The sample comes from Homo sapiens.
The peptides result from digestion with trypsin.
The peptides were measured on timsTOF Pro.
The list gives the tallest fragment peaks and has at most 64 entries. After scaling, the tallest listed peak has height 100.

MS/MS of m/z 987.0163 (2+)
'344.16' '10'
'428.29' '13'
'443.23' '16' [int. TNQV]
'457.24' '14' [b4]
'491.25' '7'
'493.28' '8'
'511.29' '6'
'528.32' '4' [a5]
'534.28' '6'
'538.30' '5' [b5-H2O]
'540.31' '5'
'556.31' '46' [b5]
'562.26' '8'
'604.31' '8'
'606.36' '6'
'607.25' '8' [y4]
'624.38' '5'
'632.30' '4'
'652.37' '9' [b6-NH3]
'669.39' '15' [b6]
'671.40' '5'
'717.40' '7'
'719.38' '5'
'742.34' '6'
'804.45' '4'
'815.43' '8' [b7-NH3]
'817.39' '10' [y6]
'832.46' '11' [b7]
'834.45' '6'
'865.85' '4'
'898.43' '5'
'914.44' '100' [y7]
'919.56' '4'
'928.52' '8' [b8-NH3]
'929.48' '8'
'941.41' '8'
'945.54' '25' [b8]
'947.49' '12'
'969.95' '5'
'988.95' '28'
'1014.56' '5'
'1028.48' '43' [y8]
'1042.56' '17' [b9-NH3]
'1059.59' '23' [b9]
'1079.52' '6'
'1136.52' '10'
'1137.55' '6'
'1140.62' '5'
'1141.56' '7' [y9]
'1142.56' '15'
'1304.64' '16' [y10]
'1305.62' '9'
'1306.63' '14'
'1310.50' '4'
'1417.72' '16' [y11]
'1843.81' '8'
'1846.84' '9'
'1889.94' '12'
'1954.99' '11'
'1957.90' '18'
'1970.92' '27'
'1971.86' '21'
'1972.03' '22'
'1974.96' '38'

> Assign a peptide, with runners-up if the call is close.
ITNQVIYLNPPIEEC[+71.0371]R (prob. 99%)

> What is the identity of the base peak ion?
Identity of m/z 914.44: y7 - the last 7 residues (PPIEECR), charge 1+.

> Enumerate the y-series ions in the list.
y4, y6, y7, y8, y9, y10 and y11.